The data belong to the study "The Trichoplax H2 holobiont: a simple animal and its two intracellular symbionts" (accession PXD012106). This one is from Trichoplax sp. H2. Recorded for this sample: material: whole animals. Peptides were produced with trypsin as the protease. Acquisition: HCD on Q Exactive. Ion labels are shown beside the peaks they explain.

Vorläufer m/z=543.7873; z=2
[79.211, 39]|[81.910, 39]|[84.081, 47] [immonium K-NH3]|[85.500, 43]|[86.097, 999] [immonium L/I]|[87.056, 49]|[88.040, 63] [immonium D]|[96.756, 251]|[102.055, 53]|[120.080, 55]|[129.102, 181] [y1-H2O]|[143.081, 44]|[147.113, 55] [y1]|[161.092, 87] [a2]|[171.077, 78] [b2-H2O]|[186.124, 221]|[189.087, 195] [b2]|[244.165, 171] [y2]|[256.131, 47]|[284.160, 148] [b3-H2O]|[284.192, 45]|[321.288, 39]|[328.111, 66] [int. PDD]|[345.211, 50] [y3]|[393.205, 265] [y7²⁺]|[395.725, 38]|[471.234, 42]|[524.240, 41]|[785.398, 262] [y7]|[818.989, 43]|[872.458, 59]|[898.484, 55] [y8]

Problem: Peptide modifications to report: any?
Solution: None to report.

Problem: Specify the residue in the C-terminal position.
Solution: Lysine (K).

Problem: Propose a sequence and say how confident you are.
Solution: STLPDDITPK [99%]

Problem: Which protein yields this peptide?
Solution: CARD domain-containing protein (TRIADDRAFT_62524, B3SE17, Trichoplax adhaerens), residues 122 to 131 (not unique: other genes encoding it, 2).

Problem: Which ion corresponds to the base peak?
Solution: The signal at m/z 86.097 corresponds to immonium L/I, namely the immonium ion of leucine or isoleucine.

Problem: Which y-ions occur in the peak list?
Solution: y1, y2, y3, y7 and y8.

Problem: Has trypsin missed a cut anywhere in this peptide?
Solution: None were missed.